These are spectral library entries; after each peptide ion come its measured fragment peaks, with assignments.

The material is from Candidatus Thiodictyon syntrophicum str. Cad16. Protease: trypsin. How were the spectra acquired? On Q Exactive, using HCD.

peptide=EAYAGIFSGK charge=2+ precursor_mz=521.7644
ion at 120.081, 13 [imm(F)] | ion at 129.102, 5 [y1-H2O] | ion at 130.086, 3 [y1-NH3] |
ion at 136.076, 100 [imm(Y)] | ion at 139.865, 2 | ion at 143.118, 4 [int GI-CO] |
ion at 155.081, 5 | ion at 166.087, 4 | ion at 167.055, 6 |
ion at 169.052, 2 | ion at 171.113, 3 [int GI] | ion at 171.748, 3 |
ion at 173.086, 2 | ion at 173.092, 21 [a2] | ion at 183.076, 13 [b2-H2O] |
ion at 198.248, 2 | ion at 201.087, 14 [b2] | ion at 202.108, 3 |
ion at 203.646, 3 | ion at 204.134, 18 [y2] | ion at 207.112, 15 [int AY-CO] |
ion at 207.121, 3 | ion at 221.074, 18 | ion at 223.064, 4 |
ion at 235.107, 7 [int AY] | ion at 242.150, 3 [int AGI] | ion at 267.858, 3 |
ion at 273.153, 4 [y3-H2O] | ion at 291.166, 34 [y3] | ion at 299.061, 22 |
ion at 301.031, 4 | ion at 301.059, 19 | ion at 318.145, 8 |
ion at 346.140, 23 [b3-H2O] | ion at 346.976, 4 | ion at 364.151, 4 [b3] |
ion at 377.217, 4 | ion at 417.178, 12 [b4-H2O] | ion at 420.223, 5 [y4-H2O] |
ion at 438.234, 40 [y4] | ion at 446.203, 4 | ion at 462.664, 3 |
ion at 468.924, 4 | ion at 474.197, 15 [b5-H2O] | ion at 486.879, 5 |
ion at 511.219, 3 | ion at 539.065, 4 | ion at 551.319, 5 [y5] |
ion at 608.340, 67 [y6] | ion at 679.376, 55 [y7] | ion at 801.362, 4 |
ion at 842.440, 14 [y8] | ion at 938.782, 5 | ion at 948.034, 5 |
ion at 1067.946, 4
Confidence: secure

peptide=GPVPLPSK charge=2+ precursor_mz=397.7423
ion at 120.081, 4 | ion at 127.087, 40 [a2] | ion at 129.102, 7 [y1-H2O] |
ion at 130.086, 5 [y1-NH3] | ion at 136.076, 5 | ion at 140.143, 1 |
ion at 147.113, 10 [y1] | ion at 155.072, 1 | ion at 155.081, 86 [b2] |
ion at 157.097, 1 [int PS-CO] | ion at 159.092, 1 | ion at 169.133, 5 [int PV-CO] |
ion at 170.060, 4 | ion at 171.149, 1 | ion at 175.119, 1 |
ion at 183.149, 5 [int PL-CO] | ion at 185.092, 5 [int PS] | ion at 187.108, 1 |
ion at 191.081, 1 | ion at 197.129, 1 [int PV] | ion at 203.102, 2 |
ion at 211.144, 8 [int PL] | ion at 216.134, 2 [y2-H2O] | ion at 218.140, 1 |
ion at 219.132, 1 | ion at 226.118, 1 | ion at 226.155, 13 [a3] |
ion at 234.144, 12 [y2] | ion at 254.150, 8 [b3] | ion at 271.171, 1 [y5(2+)] |
ion at 295.176, 1 | ion at 313.187, 9 [y3-H2O] | ion at 319.160, 1 |
ion at 331.197, 100 [y3] | ion at 375.274, 2 | ion at 379.272, 1 |
ion at 395.203, 4 | ion at 444.281, 7 [y4] | ion at 491.976, 1 |
ion at 508.287, 1 | ion at 541.335, 49 [y5] | ion at 546.288, 1 |
ion at 548.292, 1 | ion at 565.309, 5 | ion at 600.382, 2 |
ion at 609.286, 1 | ion at 616.071, 1 | ion at 640.402, 10 [y6] |
ion at 661.377, 2 | ion at 680.334, 2 | ion at 762.371, 1 |
ion at 820.128, 1
Confidence: secure

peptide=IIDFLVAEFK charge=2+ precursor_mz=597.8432
ion at 120.081, 13 [imm(F)] | ion at 129.102, 11 [y1-H2O] | ion at 130.086, 2 [y1-NH3] |
ion at 132.974, 2 | ion at 143.446, 2 | ion at 147.113, 2 [y1] |
ion at 149.447, 2 | ion at 149.956, 2 | ion at 154.122, 2 |
ion at 158.049, 2 | ion at 164.645, 2 | ion at 165.120, 2 |
ion at 171.113, 4 [int VA] | ion at 174.437, 2 | ion at 175.773, 2 |
ion at 178.575, 2 | ion at 190.293, 2 | ion at 199.181, 100 [a2] |
ion at 200.061, 2 | ion at 201.087, 3 [int AE] | ion at 213.160, 3 [int LV] |
ion at 227.175, 19 [b2] | ion at 229.118, 3 [int ID] | ion at 233.165, 4 |
ion at 235.108, 13 [int DF-CO] | ion at 243.271, 2 | ion at 250.821, 2 |
ion at 259.878, 2 | ion at 261.157, 3 | ion at 263.103, 16 [int DF] |
ion at 294.181, 31 [y2] | ion at 300.156, 6 [int VAE] | ion at 340.294, 2 |
ion at 342.202, 16 [b3] | ion at 348.156, 4 [int AEF] | ion at 352.408, 3 |
ion at 360.228, 5 [int FLV] | ion at 376.187, 33 [int IDF] | ion at 388.889, 3 |
ion at 399.572, 3 | ion at 405.213, 10 [y3-H2O] | ion at 423.223, 10 [y3] |
ion at 431.264, 3 [int FLVA] | ion at 461.278, 3 [a4] | ion at 475.256, 17 [int DFLV] |
ion at 489.272, 4 [b4] | ion at 494.262, 26 [y4] | ion at 530.329, 4 |
ion at 546.294, 12 | ion at 556.138, 3 | ion at 558.773, 3 |
ion at 560.308, 3 | ion at 593.331, 28 [y5] | ion at 620.274, 3 |
ion at 647.338, 4 | ion at 675.336, 12 | ion at 700.739, 3 |
ion at 706.415, 22 [y6] | ion at 834.865, 3 | ion at 853.487, 19 [y7] |
ion at 951.501, 4 | ion at 961.983, 3 | ion at 968.509, 85 [y8] |
ion at 1081.593, 18 [y9]
Confidence: secure

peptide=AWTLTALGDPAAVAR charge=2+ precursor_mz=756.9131
ion at 130.065, 7 | ion at 136.076, 24 | ion at 141.102, 3 [int PA-CO] |
ion at 159.092, 7 [imm(W)] | ion at 169.097, 6 [int PA] | ion at 170.093, 2 |
ion at 175.119, 6 [y1] | ion at 187.087, 6 | ion at 187.144, 2 [int TL-CO] |
ion at 215.102, 2 | ion at 215.140, 5 [int TL] | ion at 218.096, 2 |
ion at 224.103, 4 | ion at 230.129, 5 [a2] | ion at 235.144, 21 |
ion at 240.134, 4 [int PAA] | ion at 242.113, 5 | ion at 246.157, 3 [y2] |
ion at 258.124, 16 [b2] | ion at 263.140, 6 | ion at 268.166, 4 |
ion at 293.113, 3 | ion at 298.176, 2 | ion at 311.124, 2 |
ion at 333.177, 2 | ion at 339.202, 2 [int PAAV] | ion at 341.161, 12 [b3-H2O] |
ion at 345.224, 3 [y3] | ion at 359.171, 14 [b3] | ion at 369.213, 3 |
ion at 377.182, 13 | ion at 429.187, 5 | ion at 440.251, 3 |
ion at 454.246, 2 [b4-H2O] | ion at 484.257, 2 | ion at 513.246, 2 |
ion at 537.283, 2 | ion at 573.305, 2 [b5] | ion at 577.244, 2 |
ion at 584.352, 100 [y6] | ion at 608.321, 3 | ion at 626.331, 6 [b6-H2O] |
ion at 644.342, 2 [b6] | ion at 691.336, 2 | ion at 699.381, 3 [y7] |
ion at 790.401, 2 | ion at 869.484, 26 [y9] | ion at 904.426, 6 |
ion at 905.432, 10 | ion at 940.522, 23 [y10] | ion at 973.555, 2 |
ion at 1003.504, 4 | ion at 1004.495, 8 | ion at 1041.571, 26 [y11] |
ion at 1088.585, 5 | ion at 1135.539, 4 | ion at 1154.652, 10 [y12] |
ion at 1187.660, 2 | ion at 1237.693, 2 [y13-H2O] | ion at 1249.586, 11 |
ion at 1255.695, 9 [y13] | ion at 1274.685, 2 | ion at 1345.718, 2 |
ion at 1467.976, 2
Confidence: secure

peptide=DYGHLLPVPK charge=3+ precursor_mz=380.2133
ion at 122.071, 3 | ion at 123.117, 7 | ion at 125.862, 3 |
ion at 129.102, 7 [y1-H2O] | ion at 130.086, 4 [y1-NH3] | ion at 136.075, 29 [imm(Y)] |
ion at 139.447, 3 | ion at 143.094, 8 | ion at 144.001, 3 |
ion at 146.059, 5 | ion at 147.044, 3 | ion at 147.112, 10 [y1] |
ion at 151.444, 3 | ion at 152.647, 3 | ion at 154.123, 4 |
ion at 160.075, 4 | ion at 164.978, 3 | ion at 167.092, 8 [int GH-CO] |
ion at 169.134, 9 | ion at 171.149, 5 | ion at 193.139, 5 |
ion at 195.079, 3 | ion at 195.087, 19 [int GH] | ion at 198.023, 3 |
ion at 202.107, 8 | ion at 207.385, 3 | ion at 216.123, 17 |
ion at 220.647, 18 [y4(2+)] | ion at 226.155, 24 [y2-H2O] | ion at 229.218, 3 |
ion at 229.526, 4 | ion at 244.165, 100 [y2] | ion at 251.102, 49 [a2] |
ion at 308.171, 21 [int GHL] | ion at 313.987, 4 | ion at 319.162, 5 |
ion at 322.766, 4 | ion at 336.178, 9 | ion at 417.407, 4 |
ion at 418.876, 4 | ion at 421.254, 9 [int GHLL] | ion at 429.108, 6 |
ion at 430.768, 5 [y8(2+)] | ion at 438.141, 5 | ion at 440.286, 21 [y4] |
ion at 445.182, 5 [a4] | ion at 473.176, 8 [b4] | ion at 506.422, 4 |
ion at 586.264, 6 [b5] | ion at 663.692, 5 | ion at 666.455, 6 [y6] |
ion at 699.352, 5 [b6] | ion at 961.827, 5 | ion at 1063.172, 5
Confidence: secure